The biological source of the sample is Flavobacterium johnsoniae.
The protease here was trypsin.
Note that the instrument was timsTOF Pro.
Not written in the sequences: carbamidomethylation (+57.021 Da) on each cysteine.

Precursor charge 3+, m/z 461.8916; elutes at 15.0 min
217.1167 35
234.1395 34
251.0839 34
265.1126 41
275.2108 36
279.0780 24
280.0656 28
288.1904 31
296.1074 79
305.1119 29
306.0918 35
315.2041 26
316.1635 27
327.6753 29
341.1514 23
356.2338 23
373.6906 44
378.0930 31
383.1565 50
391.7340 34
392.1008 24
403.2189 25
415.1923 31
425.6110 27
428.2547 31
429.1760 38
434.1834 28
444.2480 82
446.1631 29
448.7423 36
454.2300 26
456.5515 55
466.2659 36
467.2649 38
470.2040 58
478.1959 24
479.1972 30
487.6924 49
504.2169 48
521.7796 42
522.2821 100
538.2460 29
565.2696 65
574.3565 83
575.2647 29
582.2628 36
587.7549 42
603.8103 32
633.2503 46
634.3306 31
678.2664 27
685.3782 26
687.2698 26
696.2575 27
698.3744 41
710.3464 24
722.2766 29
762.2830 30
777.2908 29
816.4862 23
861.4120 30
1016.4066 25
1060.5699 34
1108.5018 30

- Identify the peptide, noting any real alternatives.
  CYEDKNLQVSK (confidence 0.99)

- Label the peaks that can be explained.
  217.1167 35 y2-NH3
234.1395 34 ?
251.0839 34 ?
265.1126 41 ?
275.2108 36 ?
279.0780 24 ?
280.0656 28 ?
288.1904 31 ?
296.1074 79 a2
305.1119 29 ?
306.0918 35 b2-H2O
315.2041 26 y3-H2O
316.1635 27 ?
327.6753 29 ?
341.1514 23 ?
356.2338 23 ?
373.6906 44 ?
378.0930 31 ?
383.1565 50 ?
391.7340 34 ?
392.1008 24 ?
403.2189 25 ?
415.1923 31 ?
425.6110 27 ?
428.2547 31 ?
429.1760 38 ?
434.1834 28 ?
444.2480 82 y4-NH3
446.1631 29 ?
448.7423 36 ?
454.2300 26 ?
456.5515 55 ?
466.2659 36 y8²⁺
467.2649 38 ?
470.2040 58 ?
478.1959 24 ?
479.1972 30 ?
487.6924 49 ?
504.2169 48 ?
521.7796 42 y9-H2O²⁺
522.2821 100 y9-NH3²⁺
538.2460 29 ?
565.2696 65 ?
574.3565 83 y5
575.2647 29 ?
582.2628 36 ?
587.7549 42 ?
603.8103 32 y10-NH3²⁺
633.2503 46 ?
634.3306 31 ?
678.2664 27 b5-H2O
685.3782 26 ?
687.2698 26 ?
696.2575 27 b5
698.3744 41 ?
710.3464 24 ?
722.2766 29 ?
762.2830 30 ?
777.2908 29 ?
816.4862 23 y7
861.4120 30 ?
1016.4066 25 ?
1060.5699 34 y9
1108.5018 30 ?

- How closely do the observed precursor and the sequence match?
  The deviation from the calculated m/z of 461.8906 is +2.1 ppm.

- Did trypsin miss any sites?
  The sequence shows 1: after K5.

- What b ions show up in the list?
  b5.